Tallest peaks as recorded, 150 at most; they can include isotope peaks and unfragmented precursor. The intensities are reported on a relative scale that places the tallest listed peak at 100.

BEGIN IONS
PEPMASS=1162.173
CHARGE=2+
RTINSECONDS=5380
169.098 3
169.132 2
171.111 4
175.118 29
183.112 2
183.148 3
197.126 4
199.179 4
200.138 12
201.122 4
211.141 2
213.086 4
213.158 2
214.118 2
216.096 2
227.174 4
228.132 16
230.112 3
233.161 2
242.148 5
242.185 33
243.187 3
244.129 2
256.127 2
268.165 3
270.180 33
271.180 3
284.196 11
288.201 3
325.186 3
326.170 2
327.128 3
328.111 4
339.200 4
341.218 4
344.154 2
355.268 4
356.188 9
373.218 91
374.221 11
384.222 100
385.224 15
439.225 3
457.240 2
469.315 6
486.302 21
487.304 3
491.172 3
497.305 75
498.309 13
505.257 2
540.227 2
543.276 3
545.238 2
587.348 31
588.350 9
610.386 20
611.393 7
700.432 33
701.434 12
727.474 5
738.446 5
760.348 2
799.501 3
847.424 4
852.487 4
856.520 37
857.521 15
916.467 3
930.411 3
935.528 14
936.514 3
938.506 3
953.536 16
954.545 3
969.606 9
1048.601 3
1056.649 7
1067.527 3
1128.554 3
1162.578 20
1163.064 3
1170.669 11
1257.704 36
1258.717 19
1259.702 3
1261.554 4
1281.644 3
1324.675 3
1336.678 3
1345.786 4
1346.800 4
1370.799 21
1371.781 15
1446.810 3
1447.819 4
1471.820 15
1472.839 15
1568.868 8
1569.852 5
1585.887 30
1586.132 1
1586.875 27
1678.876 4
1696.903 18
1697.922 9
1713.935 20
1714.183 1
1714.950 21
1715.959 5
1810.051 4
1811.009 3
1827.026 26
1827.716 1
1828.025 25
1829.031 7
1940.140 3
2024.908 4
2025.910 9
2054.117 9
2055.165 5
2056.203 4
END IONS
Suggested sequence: [Carbamidomethyl]-IVNILQNTLSNSIGVITLPTR - 90%
Modifications: carbamidomethylation on the N-terminus
Calculated mass: 2322.3271 Da
Explained intensity: 76%
Protein match: Small ribosomal subunit protein uS10c (rps10, A0T0K7)
Observed mass: 2322.331 Da
Order taken from the database: N11-S12, P19-T20
Fragment assignments: b1 (171.111); y1 (175.118); int. LS-H2O (183.112); int. LP-CO (183.148); int. IL-CO (199.179); int. NI-CO (200.138); int. LS (201.122); int. LP (211.141); int. VI (213.158); int. VN (214.118); int. NT (216.096); int. IL (227.174); int. NI (228.132); int. LQ (242.148); a2 (242.185); a2 13C (243.187); b2 (270.180); int. NIL (341.218); int. QNT (344.154); y3-NH3 (356.188); y3 (373.218); y3 13C (374.221); b3 (384.222); b3 13C (385.224); int. LQNT (457.240); y4 (486.302); y4 13C (487.304); b4 (497.305); b4 13C (498.309); y5 (587.348); y5 13C (588.350); b5 (610.386); b5 13C (611.393); y6 (700.432); y6 13C (701.434); b6 (738.446); y7 (799.501); b7 (852.487); y8 (856.520); y8 13C (857.521); b8-H2O (935.528); b8-NH3 (936.514); b8 (953.536); b8 13C (954.545); y9 (969.606); b9-H2O (1048.601); y11 (1170.669); y12 (1257.704); y12 13C (1258.717); y13 (1370.799); y15-NH3 (1568.868); y15 (1585.887); y16-NH3 (1696.903); y16 (1713.935); y16 13C (1714.950); y16 13C2 (1715.959); y17 (1827.026); y17 13C (1828.025); y17 13C2 (1829.031)

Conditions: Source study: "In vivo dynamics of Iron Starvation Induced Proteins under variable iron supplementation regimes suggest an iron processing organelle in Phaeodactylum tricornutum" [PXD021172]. Taxonomy: Phaeodactylum tricornutum. The peptides come from proteins digested with trypsin. MS instrument: Q Exactive Plus.